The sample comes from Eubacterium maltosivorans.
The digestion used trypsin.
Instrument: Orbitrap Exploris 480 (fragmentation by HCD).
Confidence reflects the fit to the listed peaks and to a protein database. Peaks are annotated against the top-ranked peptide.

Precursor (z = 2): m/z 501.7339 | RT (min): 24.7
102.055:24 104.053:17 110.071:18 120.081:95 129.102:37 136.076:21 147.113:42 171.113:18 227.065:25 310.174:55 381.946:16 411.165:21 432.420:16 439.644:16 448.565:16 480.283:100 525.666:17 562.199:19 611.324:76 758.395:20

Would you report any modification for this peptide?
Nope.

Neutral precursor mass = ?
The calculation (m/z − 1.00728) × 2 returns 1001.453 Da.

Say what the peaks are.
102.06: a1; 104.05: immonium M; 120.08: immonium F; 129.10: y1-H2O; 136.08: immonium Y; 147.11: y1; 171.11: int. GI; 227.07: b2-H2O; 310.17: y2; 480.28: y4; 562.20: b5-H2O; 611.32: y5; 758.40: y6

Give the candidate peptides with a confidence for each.
- EDFMGIYK (0.99)